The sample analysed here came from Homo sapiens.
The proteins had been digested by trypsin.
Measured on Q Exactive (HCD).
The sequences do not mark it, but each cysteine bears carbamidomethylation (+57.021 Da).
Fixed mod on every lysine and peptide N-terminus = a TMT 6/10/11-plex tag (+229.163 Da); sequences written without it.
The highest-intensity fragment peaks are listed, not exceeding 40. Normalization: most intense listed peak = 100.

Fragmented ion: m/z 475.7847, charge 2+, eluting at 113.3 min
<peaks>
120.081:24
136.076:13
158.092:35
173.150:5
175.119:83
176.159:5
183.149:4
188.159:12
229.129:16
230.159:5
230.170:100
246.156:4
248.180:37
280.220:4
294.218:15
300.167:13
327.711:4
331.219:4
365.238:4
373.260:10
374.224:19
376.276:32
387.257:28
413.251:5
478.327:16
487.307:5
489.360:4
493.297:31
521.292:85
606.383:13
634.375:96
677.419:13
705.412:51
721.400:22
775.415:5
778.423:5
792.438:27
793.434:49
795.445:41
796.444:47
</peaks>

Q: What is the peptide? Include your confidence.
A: SGFLAAR
P(correct): 0.99

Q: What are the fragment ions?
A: cleaved tag = 230.170; b4 = 634.375; b3 = 521.292; y1 = 175.119; b5 = 705.412; y1-NH3 = 158.092; a3 = 493.297; immonium F = 120.081; b2 = 374.224; y2-NH3 = 229.129; a4 = 606.383; a5 = 677.419; y3-NH3 = 300.167; y4-NH3 = 413.251; y2 = 246.156

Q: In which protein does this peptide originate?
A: Nucleolar protein 6 (NOL6, Q9H6R4), residues 935 to 941.

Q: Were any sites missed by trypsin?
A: None.

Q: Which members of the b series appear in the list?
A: b2, b3, b4 and b5.

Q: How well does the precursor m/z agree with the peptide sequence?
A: m/z (calc) = 475.7847; error = 0.0 ppm.